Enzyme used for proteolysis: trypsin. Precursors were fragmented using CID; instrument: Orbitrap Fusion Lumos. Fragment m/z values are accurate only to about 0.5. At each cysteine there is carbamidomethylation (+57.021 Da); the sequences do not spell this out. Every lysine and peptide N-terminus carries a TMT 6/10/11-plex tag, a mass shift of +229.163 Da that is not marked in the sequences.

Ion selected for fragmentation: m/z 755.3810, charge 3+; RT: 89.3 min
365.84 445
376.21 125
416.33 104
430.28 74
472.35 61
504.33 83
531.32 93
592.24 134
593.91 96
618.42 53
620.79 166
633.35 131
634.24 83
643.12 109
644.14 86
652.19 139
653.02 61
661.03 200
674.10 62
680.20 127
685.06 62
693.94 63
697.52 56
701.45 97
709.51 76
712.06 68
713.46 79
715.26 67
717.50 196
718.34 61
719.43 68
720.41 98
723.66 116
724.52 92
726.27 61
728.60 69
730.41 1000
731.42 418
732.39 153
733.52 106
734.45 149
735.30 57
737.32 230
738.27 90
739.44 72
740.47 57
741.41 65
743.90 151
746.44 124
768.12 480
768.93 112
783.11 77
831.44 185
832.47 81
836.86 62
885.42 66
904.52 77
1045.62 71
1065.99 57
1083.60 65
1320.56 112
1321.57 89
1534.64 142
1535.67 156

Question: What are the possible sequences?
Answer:
#1 SITSNNDDEDLTPEQK (confident, 99%)

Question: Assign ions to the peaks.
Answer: y4^2 365.84 | y1 376.21 | y5^2 416.33 | b2 430.28 | y2 504.33 | b3 531.32 | b4 618.42 | y3 633.35 | b10^2 661.03 | y4-NH3 713.46 | b5-NH3 715.26 | b11^2 717.50 | y4 730.41 | y4+i 731.42 | b12^2 768.12 | y5 831.44 | y5+i 832.47 | b10 1320.56 | b10+i 1321.57 | b12 1534.64 | b12+i 1535.67

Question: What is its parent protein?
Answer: Isoform 3 of Transcription factor 4 (Tcf4, Q60722-3), residues 542 to 557; number of other genes with the same peptide: 4.

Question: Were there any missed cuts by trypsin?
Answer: None.

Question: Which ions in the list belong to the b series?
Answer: b2, b3, b4, b10, b11 and b12.